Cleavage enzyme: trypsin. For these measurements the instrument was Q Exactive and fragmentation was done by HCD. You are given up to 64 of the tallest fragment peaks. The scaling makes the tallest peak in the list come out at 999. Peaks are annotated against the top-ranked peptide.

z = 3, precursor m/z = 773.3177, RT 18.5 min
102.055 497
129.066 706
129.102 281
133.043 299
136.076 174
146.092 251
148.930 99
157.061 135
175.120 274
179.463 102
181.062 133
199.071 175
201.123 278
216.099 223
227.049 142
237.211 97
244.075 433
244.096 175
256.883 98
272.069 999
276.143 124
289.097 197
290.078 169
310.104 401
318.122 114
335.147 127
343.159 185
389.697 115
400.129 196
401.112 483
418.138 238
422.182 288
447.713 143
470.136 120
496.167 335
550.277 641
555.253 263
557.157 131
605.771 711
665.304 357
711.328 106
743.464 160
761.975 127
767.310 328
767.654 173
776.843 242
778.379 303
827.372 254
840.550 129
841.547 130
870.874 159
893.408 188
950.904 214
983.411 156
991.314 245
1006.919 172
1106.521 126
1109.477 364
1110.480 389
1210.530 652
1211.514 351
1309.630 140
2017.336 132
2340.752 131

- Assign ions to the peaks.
    175.120 y1 +R
  335.147 y2 +C(cam)
  422.182 y3 +S
  550.277 y4 +K
  665.304 y5 +D
  778.379 y6 +L
  389.697 y6^2
  893.408 y7 +D
  1109.477 y9 +SE
  555.253 y9^2
  1210.530 y10 +T
  605.771 y10^2
  1309.630 y11 +V
  776.843 y13^2 +NE
  827.372 y14^2 +T
  870.874 y15^2 +S
  950.904 y16^2 +C(cam)
  289.097 b2 +QC(cam)
  418.138 b3 +E
  318.122 y2-NH3
  711.328 y12-NH3^2
  1006.919 y17-NH3^2
  272.069 b2-NH3
  400.129 b3-H2O
  401.112 b3-NH3
  991.314 b8-H2O
  983.411 b17-H2O^2
  767.310 parent-H2O^3
  767.654 parent-NH3^3
  201.123 internal VT
  216.099 internal TN
  290.078 internal C(cam)E
  343.159 internal NEV
  102.055 imm(E)
  133.043 imm(C(cam))
  1110.480 y9 iso1

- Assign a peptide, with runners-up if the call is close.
    QC(cam)EC(cam)STNEVTSEDLDKSC(cam)R (prob. 0.99)

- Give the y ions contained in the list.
  y1, y2, y3, y4, y5, y6, y7, y9, y10, y11, y13, y14, y15 and y16.

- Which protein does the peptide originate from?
  Integrin beta (LOC106583976, A0ABM3DH16), residues 499 to 517; it is shared, with other genes numbering 1.

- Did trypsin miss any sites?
  Missed sites: 1, after K16.